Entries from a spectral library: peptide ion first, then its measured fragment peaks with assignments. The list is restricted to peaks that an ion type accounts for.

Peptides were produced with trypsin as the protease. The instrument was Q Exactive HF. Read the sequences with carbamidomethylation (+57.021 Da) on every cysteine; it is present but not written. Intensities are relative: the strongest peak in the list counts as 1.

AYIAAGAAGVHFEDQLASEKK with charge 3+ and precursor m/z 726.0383
157.133=0.06 "internal IA-CO", 185.129=0.09 "internal IA", 200.102=0.05 "internal AAG", 207.113=0.88 "a2+", 235.108=1.00 "b2+", 256.167=0.06 "internal IAA", 271.140=0.09 "internal AAGA", 275.207=0.18 "y2+"
348.193=0.29 "b3+", 419.226=0.06 "b4+", 491.282=0.10 "y4+", 562.319=0.08 "y5+", 666.328=0.19 "y11++", 744.379=0.09 "y13++", 779.897=0.18 "y14++", 843.930=0.42 "y16++"
879.441=0.49 "y17++", 914.963=0.71 "y18++", 971.502=0.17 "y19++", 972.005=0.40 "y19++ 13C", 1047.516=0.07 "y9+", 1194.595=0.22 "y10+", 1331.655=0.38 "y11+"
P(correct): 99%

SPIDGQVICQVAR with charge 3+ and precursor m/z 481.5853
175.119=0.28 "y1+", 345.223=0.09 "y3+", 413.202=0.09 "b4+", 473.283=0.35 "y4+", 598.281=0.36 "b6+", 633.314=1.00 "y5+", 697.348=0.15 "b7+"
P(correct): 99%